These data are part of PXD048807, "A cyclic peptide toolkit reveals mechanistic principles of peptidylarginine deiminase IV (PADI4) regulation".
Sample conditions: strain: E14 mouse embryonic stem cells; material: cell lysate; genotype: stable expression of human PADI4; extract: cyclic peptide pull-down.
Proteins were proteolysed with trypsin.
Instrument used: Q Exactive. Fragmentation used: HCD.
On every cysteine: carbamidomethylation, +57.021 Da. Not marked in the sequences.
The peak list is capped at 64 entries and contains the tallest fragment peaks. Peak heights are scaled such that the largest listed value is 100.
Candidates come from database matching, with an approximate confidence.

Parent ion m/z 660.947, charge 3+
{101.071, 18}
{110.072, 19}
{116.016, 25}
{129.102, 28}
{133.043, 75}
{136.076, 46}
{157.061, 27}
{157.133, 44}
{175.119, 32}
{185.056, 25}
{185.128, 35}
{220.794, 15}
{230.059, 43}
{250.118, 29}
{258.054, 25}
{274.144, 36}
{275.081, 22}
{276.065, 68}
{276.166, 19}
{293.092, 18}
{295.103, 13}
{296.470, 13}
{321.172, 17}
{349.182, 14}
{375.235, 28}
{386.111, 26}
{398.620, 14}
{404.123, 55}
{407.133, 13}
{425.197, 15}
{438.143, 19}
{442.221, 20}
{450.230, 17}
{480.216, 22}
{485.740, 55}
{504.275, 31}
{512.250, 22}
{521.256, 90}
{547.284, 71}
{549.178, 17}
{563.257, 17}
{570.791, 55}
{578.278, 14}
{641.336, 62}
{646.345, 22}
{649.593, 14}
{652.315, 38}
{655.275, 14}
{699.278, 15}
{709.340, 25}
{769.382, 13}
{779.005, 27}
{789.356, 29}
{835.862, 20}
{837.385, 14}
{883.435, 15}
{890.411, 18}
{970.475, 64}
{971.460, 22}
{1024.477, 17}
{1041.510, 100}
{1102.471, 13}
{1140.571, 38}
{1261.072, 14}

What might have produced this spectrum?
CDQCNYVASNQHEVTR
Certainty: high

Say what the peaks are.
- imm(Q), 101.071
- imm(H), 110.072
- a1+, 133.043
- imm(Y), 136.076
- y1+, 175.119
- b2-H2O+, 258.054
- internal CN, 275.081
- b2+, 276.065
- y2+, 276.166
- y5++, 321.172
- y3+, 375.235
- b3-H2O+, 386.111
- b3+, 404.123
- internal CNY, 438.143
- y7++, 442.221
- y8++, 485.740
- y4+, 504.275
- y9-H2O++, 512.250
- y9++, 521.256
- y10++, 570.791
- y5+, 641.336
- y11++, 652.315
- precursor-NH3+++, 655.275
- y12++, 709.340
- y13++, 789.356
- y7+, 883.435
- y8+, 970.475
- y9-NH3+, 1024.477
- y9+, 1041.510
- y10+, 1140.571

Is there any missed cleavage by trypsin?
No missed sites.